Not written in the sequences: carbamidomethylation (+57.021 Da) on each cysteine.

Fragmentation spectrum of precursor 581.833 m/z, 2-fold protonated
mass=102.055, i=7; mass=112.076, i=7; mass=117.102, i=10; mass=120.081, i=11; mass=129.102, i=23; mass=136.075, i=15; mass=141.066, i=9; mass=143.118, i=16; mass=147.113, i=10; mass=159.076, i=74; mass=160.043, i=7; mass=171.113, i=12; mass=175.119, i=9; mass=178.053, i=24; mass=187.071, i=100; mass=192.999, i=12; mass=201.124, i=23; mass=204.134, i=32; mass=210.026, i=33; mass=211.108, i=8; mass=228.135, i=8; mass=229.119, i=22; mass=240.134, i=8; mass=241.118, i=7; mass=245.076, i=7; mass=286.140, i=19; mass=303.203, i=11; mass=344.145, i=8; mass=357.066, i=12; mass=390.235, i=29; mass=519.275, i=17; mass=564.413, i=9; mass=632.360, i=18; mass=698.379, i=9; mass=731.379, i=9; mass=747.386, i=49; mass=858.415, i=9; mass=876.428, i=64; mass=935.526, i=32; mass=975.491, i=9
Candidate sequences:
  VQGTAVFLTAR (60%)
Peaks accounted for:
mass=102.055, i=7, ion=?; mass=112.076, i=7, ion=?; mass=117.102, i=10, ion=?; mass=120.081, i=11, ion=immonium F; mass=129.102, i=23, ion=?; mass=136.075, i=15, ion=?; mass=141.066, i=9, ion=?; mass=143.118, i=16, ion=?; mass=147.113, i=10, ion=?; mass=159.076, i=74, ion=?; mass=160.043, i=7, ion=?; mass=171.113, i=12, ion=?; mass=175.119, i=9, ion=y1+; mass=178.053, i=24, ion=?; mass=187.071, i=100, ion=?; mass=192.999, i=12, ion=?; mass=201.124, i=23, ion=?; mass=204.134, i=32, ion=?; mass=210.026, i=33, ion=?; mass=211.108, i=8, ion=b2-NH3+; mass=228.135, i=8, ion=b2+; mass=229.119, i=22, ion=?; mass=240.134, i=8, ion=?; mass=241.118, i=7, ion=?; mass=245.076, i=7, ion=?; mass=286.140, i=19, ion=?; mass=303.203, i=11, ion=?; mass=344.145, i=8, ion=?; mass=357.066, i=12, ion=?; mass=390.235, i=29, ion=?; mass=519.275, i=17, ion=?; mass=564.413, i=9, ion=?; mass=632.360, i=18, ion=?; mass=698.379, i=9, ion=?; mass=731.379, i=9, ion=?; mass=747.386, i=49, ion=?; mass=858.415, i=9, ion=?; mass=876.428, i=64, ion=?; mass=935.526, i=32, ion=y9+; mass=975.491, i=9, ion=?

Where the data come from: enzyme=trypsin. The instrument used was Orbitrap Fusion. Fragment peaks have been charge-reduced to 1+ wherever their charge could be determined.